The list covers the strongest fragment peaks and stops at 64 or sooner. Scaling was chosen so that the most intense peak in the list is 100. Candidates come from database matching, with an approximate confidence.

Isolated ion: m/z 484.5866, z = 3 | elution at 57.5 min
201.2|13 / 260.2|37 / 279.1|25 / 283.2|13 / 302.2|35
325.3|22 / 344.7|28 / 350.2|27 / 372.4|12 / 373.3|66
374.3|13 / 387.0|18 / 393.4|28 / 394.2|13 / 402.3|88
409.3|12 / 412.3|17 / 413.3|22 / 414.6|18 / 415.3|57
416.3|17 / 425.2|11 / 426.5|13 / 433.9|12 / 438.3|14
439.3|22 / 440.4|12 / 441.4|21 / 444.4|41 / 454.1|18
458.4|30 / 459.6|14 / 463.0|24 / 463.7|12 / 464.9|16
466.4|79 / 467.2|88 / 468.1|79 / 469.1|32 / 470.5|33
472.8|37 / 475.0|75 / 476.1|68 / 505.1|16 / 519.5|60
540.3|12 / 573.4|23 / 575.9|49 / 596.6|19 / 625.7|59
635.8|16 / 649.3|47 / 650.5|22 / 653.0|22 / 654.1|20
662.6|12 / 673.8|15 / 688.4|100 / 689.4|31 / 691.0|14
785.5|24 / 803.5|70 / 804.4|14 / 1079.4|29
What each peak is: nothing assigned
Best match: unknown
Neutral mass: 1450.738 Da

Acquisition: The sample comes from Granulicella sp. The sample: strain: WH15; genome: CP042596; material: cells (cytosolic protein extract); time: day 4 of growth; medium: PSYL5 medium. The digesting enzyme was trypsin. Peptides were fragmented with CID and the spectra were recorded on LTQ Orbitrap Velos. Fragments were measured at unit resolution, so match them within 0.5 m/z.